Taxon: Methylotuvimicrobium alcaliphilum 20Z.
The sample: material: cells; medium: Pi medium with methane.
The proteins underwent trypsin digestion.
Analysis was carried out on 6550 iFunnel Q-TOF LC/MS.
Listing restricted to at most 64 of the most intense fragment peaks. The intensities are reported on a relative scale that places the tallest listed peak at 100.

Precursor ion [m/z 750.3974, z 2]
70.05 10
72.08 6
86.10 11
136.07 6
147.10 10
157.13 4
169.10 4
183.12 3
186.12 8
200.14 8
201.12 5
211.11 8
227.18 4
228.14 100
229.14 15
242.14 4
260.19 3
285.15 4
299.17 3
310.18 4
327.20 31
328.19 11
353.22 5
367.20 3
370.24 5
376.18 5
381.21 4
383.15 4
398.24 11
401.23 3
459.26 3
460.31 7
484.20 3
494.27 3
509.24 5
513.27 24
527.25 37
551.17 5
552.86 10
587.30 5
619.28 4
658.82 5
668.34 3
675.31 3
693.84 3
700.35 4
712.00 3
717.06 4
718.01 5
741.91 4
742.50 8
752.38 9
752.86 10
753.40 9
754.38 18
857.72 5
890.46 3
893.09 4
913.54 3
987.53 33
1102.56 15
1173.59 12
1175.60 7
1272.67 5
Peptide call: LNVADPDSIDTVIK
Match confidence: highly likely
Formula: C65H110N16O24
Precursor error: -5.1 ppm
Explained intensity: 52%
Taxon: Methylotuvimicrobium alcaliphilum
Precursor neutral mass: 1498.780 Da
Identified fragments:
| m/z | ion |
|---|---|
| 260.19 | y2 |
| 460.31 | y4 |
| 987.53 | y9 |
| 494.27 | y9^2 |
| 1102.56 | y10 |
| 1173.59 | y11 |
| 587.30 | y11^2 |
| 1272.67 | y12 |
| 228.14 | b2 |
| 327.20 | b3 |
| 398.24 | b4 |
| 513.27 | b5 |
| 211.11 | b2-NH3 |
| 310.18 | b3-NH3 |
| 381.21 | b4-NH3 |
| 200.14 | a2 |
| 370.24 | a4 |
| 201.12 | internal SI |
| 285.15 | internal NVA |
| 72.08 | imm V |
| 86.10 | imm L/I |